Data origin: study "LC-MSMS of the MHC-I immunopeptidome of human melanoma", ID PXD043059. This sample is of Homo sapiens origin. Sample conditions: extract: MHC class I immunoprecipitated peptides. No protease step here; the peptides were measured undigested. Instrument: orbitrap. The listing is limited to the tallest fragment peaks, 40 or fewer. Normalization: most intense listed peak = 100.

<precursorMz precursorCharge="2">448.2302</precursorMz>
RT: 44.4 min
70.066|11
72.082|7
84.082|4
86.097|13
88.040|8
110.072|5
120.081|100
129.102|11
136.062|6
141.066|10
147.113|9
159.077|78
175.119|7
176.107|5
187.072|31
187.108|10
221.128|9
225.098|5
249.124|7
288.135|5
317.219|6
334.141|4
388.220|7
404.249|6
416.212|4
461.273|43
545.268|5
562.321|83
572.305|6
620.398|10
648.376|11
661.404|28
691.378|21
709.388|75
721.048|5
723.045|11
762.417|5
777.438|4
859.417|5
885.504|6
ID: DAFTGSGLK - 99%
PTMs: none
Chemical formula: C39H62N10O14
Calculated monoisotopic mass: 894.4447 Da
Mass error: +1.3 ppm
Cleavages seen: 6 of 8
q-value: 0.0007
Taxon: Homo sapiens
Order not fixed by the main ion series: D1-A2, G7-L8
Ion assignments: 84.082: immonium K-NH3, 86.097: immonium L/I, 88.040: a1, 120.081: immonium F, 129.102: y1-H2O, 147.113: y1, 159.077: a2, 187.072: b2, 221.128: int. FT-CO, 249.124: int. FT, 317.219: y3, 334.141: b3, 404.249: y4, 461.273: y5, 562.321: y6, 691.378: y7-H2O, 709.388: y7, 762.417: y8-H2O